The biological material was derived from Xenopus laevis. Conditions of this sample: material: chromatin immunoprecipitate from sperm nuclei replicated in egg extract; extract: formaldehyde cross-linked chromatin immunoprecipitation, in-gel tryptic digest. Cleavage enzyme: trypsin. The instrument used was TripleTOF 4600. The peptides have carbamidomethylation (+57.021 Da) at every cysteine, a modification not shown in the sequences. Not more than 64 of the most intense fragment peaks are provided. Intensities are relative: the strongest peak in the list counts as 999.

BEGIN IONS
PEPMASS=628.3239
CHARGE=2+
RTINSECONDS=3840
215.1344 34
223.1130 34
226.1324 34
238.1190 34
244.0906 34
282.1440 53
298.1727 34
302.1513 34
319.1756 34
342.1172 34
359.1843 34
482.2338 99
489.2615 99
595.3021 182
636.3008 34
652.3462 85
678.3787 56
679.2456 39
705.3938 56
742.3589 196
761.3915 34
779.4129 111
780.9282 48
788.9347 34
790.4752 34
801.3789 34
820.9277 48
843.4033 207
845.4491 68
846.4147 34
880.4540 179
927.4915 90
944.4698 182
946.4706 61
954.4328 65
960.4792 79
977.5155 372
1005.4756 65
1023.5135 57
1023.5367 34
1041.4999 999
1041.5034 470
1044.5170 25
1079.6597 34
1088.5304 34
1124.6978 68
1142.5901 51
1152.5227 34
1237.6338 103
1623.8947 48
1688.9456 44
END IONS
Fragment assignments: 302.15 [y3-NH3]; 319.18 [y3]; 482.23 [y4]; 742.36 [y6]; 843.40 [y7]; 880.45 [y8-CH4SO]; 1041.50 [y9]
ID: LTPTTM[Oxidation]LYSGR, very high
Mods: oxidation on M6
Molecular formula: C54H90N14O18S
Calculated mass: 1254.6278 Da
Error: +4.3 ppm